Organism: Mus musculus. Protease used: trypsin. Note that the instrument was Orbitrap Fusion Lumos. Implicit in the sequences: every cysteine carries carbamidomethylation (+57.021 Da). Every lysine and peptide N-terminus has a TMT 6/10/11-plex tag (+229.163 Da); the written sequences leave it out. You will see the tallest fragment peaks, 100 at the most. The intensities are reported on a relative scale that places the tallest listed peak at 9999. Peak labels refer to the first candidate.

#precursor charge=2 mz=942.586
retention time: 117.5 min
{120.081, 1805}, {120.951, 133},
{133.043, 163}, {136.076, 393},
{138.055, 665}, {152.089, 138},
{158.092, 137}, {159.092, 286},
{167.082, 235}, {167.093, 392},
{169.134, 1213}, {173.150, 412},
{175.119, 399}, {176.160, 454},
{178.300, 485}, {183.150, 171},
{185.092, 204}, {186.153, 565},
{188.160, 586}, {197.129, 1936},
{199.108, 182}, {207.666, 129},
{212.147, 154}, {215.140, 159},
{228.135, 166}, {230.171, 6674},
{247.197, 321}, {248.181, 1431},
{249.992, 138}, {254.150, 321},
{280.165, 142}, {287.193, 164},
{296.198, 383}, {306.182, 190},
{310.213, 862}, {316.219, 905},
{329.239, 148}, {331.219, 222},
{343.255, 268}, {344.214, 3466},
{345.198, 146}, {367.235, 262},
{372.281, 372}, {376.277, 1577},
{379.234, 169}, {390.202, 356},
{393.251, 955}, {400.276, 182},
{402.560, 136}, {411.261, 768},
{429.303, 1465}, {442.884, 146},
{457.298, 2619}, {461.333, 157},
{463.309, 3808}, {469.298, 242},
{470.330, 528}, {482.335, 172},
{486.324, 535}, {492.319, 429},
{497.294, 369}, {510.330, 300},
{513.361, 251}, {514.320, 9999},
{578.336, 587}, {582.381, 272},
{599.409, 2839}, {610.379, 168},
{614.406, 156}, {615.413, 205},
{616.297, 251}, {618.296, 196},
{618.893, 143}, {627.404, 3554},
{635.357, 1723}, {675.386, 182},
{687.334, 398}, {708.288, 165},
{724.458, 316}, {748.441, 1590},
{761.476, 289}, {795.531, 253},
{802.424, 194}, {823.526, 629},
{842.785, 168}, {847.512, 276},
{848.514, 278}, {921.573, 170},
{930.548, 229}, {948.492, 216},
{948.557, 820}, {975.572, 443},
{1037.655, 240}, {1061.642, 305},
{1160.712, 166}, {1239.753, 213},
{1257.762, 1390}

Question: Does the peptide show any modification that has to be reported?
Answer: Negative.

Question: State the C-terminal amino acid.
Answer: It is lysine (K).

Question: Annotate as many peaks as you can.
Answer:
ion	m/z
y1	376.277
y2	463.309
y3	578.336
y4	635.357
y5	748.441
y6	847.512
y7	948.557
y8	1061.642
y9	1160.712
y10	1257.762
b1	344.214
b2	457.298
b3	514.320
b4	627.404
b5	724.458
b6	823.526
b8	1037.655
y7-H2O	930.548
y10-H2O	1239.753
b3-NH3	497.294
b4-NH3	610.379
a1	316.219
a2	429.303
a3	486.324
a4	599.409
a6	795.531
internal PV-CO	169.134
internal PV	197.129
internal IT	215.140
internal IPV	310.213
internal GIPV	367.235
internal PVIT	411.261
internal PVITV	510.330
intact tag	230.171
y6 M+1	848.514

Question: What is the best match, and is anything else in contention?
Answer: NLGIPVITVLGDSK (prob. 0.99)

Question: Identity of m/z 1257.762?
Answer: At m/z 1257.762: y10, corresponding to the last 10 residues (PVITVLGDSK), charge 1+.

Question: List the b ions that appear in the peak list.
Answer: b1, b2, b3, b4, b5, b6 and b8.

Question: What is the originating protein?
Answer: Cytoskeleton-associated protein 5 (Ckap5, A2AGT5), residues 941 to 954.